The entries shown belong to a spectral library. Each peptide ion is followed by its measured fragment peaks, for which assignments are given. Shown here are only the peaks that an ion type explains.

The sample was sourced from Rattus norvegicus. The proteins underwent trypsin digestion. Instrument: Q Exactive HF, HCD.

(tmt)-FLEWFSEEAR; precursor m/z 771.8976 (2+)
102.06 13 imm(E)
112.09 11 imm(R-NH3)
120.08 50 imm(F)
158.09 23 y1-NH3
159.09 9 imm(W)
175.12 84 y1
229.13 10 y2-NH3
230.17 100 intact tag
246.16 98 y2
349.24 19 a1
358.18 5 y3-NH3
375.20 20 y3
377.24 48 b1
462.33 6 a2
490.32 31 b2
591.27 10 y5
619.37 56 b3
738.34 14 y6
762.89 12 precursor-H2O²⁺
805.45 33 b4
924.41 35 y7
952.51 25 b5
1039.54 9 b6
1053.46 21 y8
1150.56 6 b7-H2O
1166.55 28 y9
1168.58 25 b7
1297.64 34 b8
Confidence in the match: near certain, 99%

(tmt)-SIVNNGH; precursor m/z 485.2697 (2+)
110.07 100 imm(H)
156.08 64 y1
195.09 4 y2-H2O
213.10 17 y2
230.17 44 intact tag
317.20 13 b1
327.14 5 y3
424.16 4 y4-NH3
430.29 16 b2
476.76 22 precursor-NH3²⁺
529.36 16 b3
643.40 16 b4
729.44 5 a5
739.42 5 b5-H2O
757.44 14 b5
797.43 3 b6-NH3
814.47 24 b6
Confidence in the match: near certain, 98%

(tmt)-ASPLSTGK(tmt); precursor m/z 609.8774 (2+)
230.17 100 intact tag
273.21 11 a1
301.21 24 b1
360.24 9 a2
376.28 43 y1
388.24 38 b2
433.30 16 y2
534.35 6 y3
598.38 5 b4
600.87 13 precursor-H2O²⁺
621.38 15 y4
734.47 5 y5
831.52 35 y6
843.48 4 b7
918.55 20 y7
Confidence in the match: near certain, 99%

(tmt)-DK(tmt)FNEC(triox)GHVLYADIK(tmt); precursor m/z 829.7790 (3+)
110.07 45 imm(H)
120.08 10 imm(F)
136.08 11 imm(Y)
195.09 8 int GH
230.17 60 intact tag
294.16 7 int GHV
345.20 36 b1
351.73 14 b2²⁺
376.28 65 y1
425.27 13 b3²⁺
482.29 20 b4²⁺
489.36 75 y2
546.81 59 b5²⁺
604.39 29 y3
675.43 55 y4
702.46 14 b2
719.35 57 b8²⁺
768.88 50 b9²⁺
823.78 13 precursor-H2O³⁺
825.42 32 b10²⁺
838.49 76 y5
849.52 11 b3
906.95 9 b11²⁺
907.46 11 b11²⁺ isotope
951.58 100 y6
999.99 10 b13²⁺
1000.49 14 b13²⁺ isotope
1050.65 42 y7
1092.60 10 b5
1187.69 11 y8
1244.73 25 y9
1300.64 15 b7
Confidence in the match: very likely, 90%